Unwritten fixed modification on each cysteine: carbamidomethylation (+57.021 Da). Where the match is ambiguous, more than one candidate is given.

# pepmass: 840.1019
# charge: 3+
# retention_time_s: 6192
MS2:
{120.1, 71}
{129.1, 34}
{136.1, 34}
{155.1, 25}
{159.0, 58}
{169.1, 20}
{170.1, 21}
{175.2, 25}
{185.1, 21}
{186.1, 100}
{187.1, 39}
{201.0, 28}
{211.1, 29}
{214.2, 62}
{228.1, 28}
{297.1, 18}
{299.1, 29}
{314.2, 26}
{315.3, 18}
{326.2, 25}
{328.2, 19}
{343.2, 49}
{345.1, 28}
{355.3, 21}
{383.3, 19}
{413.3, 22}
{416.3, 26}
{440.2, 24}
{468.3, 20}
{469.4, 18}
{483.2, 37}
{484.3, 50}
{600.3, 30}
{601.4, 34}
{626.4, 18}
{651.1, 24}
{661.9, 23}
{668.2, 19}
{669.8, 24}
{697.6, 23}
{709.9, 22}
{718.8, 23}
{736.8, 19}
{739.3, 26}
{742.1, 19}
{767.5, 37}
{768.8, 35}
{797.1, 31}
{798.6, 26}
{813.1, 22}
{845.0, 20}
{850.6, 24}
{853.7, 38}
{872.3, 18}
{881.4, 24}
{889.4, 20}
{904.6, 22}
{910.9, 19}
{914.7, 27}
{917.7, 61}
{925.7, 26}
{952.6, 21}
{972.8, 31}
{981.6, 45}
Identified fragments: 952.6: y8+ | 661.9: y12++ | 718.8: y13++ +I | 853.7: y16++ +NGV | 889.4: y17++ +A | 917.7: y18++ +G | 981.6: y20++ +GA | 214.2: b2+ +NV | 343.2: b3+ +E | 669.8: b15++ | 972.8: b20++ | 129.1: y1-H2O+ | 326.2: b3-NH3+ | 668.2: b7-NH3+ | 186.1: a2+ | 136.1: imm(Y)
Interpretation: NVEVDGAGANGVIAALDYLTASNRK - 90%
PTMs: none | Precursor error: +0.6 ppm | Intensity explained: 32% | Measured neutral mass: 2517.284 Da | Order not shown by the fragments: N1-V2, V4-D5, G6-A7, N10-V12, L16-D17, Y18-T20, A21-K25

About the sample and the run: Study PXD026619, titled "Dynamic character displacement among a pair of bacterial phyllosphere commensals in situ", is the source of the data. Species listed for the study: Rhizobium sp. Leaf68 and Sphingomonas sp. Leaf257. Cell pellets lysed in urea with sonication, reduced, alkylated, trypsin digested, C18 desalted; analysed by nanoUPLC on Orbitrap Fusion Tribrid, 3% ACN/0.1% FA resolubilization. Cleavage enzyme: trypsin. The fragmentation method was HCD, and the measurements were made on Orbitrap Fusion. The fragment scans are low resolution (about ±0.5 m/z).